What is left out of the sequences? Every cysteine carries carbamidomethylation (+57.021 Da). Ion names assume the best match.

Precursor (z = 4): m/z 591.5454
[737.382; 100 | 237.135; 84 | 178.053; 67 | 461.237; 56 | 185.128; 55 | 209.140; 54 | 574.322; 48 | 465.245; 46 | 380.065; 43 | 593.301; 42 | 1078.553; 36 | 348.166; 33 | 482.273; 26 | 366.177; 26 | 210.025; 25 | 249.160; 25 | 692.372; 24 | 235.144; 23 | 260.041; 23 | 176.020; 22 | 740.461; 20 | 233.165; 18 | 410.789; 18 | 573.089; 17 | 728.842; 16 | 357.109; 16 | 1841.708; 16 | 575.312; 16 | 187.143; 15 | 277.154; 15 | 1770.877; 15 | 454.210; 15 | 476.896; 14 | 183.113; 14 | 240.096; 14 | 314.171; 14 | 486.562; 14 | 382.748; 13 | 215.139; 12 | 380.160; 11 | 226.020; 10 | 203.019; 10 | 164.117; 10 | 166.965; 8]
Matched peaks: 185.128 y1 +R(+10.01); 314.171 y2 +E; 461.237 y3 +F; 574.322 y4 +L; 737.382 y5 +Y; 1078.553 y9; 1770.877 y15; 237.135 b2 +HV; 366.177 b3 +E; 465.245 b4 +V; 593.301 b5 +Q; 692.372 b6 +V; 728.842 b13(2+); 348.166 b3-18; 209.140 a2; 249.160 internal-YL-28; 277.154 internal-YL
Sequences that fit: {"HVEVQVFGDHHGNAVYLFER(+10.01)": 0.99}
Elemental formula: C101[13C]6H153N27[15N]4O30 | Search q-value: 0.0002 | Neutral mass: 2362.152 Da | Order not shown by the fragments: H1-V2, F7-H11, G12-N13, A14-V15

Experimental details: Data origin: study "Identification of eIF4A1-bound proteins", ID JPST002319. Sample species: Homo sapiens. Digestion was done with trypsin. Data were collected on Q Exactive.